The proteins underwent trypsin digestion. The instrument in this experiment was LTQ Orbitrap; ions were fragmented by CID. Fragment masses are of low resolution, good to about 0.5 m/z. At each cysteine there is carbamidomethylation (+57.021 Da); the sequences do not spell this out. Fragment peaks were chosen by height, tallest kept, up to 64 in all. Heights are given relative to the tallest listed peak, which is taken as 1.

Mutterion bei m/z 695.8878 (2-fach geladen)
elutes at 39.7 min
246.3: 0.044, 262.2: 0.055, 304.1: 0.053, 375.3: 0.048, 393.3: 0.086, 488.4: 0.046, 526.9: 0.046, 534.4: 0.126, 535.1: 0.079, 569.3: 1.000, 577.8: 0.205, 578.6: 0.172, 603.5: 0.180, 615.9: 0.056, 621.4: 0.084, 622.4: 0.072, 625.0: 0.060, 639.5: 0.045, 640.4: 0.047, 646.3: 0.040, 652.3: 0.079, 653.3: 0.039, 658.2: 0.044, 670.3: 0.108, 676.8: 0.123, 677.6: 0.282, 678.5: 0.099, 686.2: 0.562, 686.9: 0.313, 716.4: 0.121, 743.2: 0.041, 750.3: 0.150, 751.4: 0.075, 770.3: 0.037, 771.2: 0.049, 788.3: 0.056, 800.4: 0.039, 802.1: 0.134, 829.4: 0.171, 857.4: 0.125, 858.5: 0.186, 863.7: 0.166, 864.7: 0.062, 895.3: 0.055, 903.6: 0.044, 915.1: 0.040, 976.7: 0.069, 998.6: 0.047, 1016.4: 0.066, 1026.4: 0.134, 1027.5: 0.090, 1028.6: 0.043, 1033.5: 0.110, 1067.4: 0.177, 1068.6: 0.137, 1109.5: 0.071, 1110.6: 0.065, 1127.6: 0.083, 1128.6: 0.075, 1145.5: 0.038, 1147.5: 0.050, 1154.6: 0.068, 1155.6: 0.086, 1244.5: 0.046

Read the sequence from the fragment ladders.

The neutral mass calculated from the precursor m/z 695.8878 and charge 2+ is 1389.761 Da.

y ladder from the C-terminus, baseline water + proton = 19.018:
y2 246.3: +227.3 = maybe A + R, or K/Q + V, or L/I + N; order not shown
y3 375.3: +129.0 = E
y4 488.4: +113.1 = L/I
y5 603.5: +115.1 = D
y6 716.4: +112.9 = L/I
y7 829.4: +113.0 = L/I
y8 976.7: +147.3 = F
y9 1033.5: +56.8 = G
y10 1147.5: +114.0 = N
MH+ minus the last y ion: 243.3 = maybe D + K/Q, or E + N, or G + W, or R + S; order not shown

b fragments, read from the N-terminus, starting with one proton (1.007):
b? 788.3: +787.3 = a stretch that the mass alone does not identify
b? 903.6: +115.3 = D
b? 1145.5: +241.9 = maybe E + L/I, or K/Q + N; order not shown
b? 1244.5: +99.0 = V
Subtract the last b ion from the whole peptide (MH+, less water): 128.3 = K/Q

Together the steps give [gap 243.3]NGFLLDLEV(K/Q), with each open stretch written as its mass. I and L are not distinguished.

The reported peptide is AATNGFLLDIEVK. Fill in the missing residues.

243.3 = AAT (calculated 243.122)
Calculated mass 1389.750 Da; observed 1389.761 Da.

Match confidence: high
Fragment annotation: 686.9 -> precursor-H2O^2, 603.5 -> y5, 829.4 -> y7, 716.4 -> y6, 1033.5 -> y9, 1127.6 -> b11-H2O, 976.7 -> y8, 625.0 -> y11^2, 788.3 -> b8, 1147.5 -> y10, 771.2 -> b8-NH3, 375.3 -> y3, 998.6 -> b10-H2O, 1244.5 -> b12, 488.4 -> y4, 658.2 -> b7-NH3, 903.6 -> b9, 246.3 -> y2, 1145.5 -> b11, 770.3 -> b8-H2O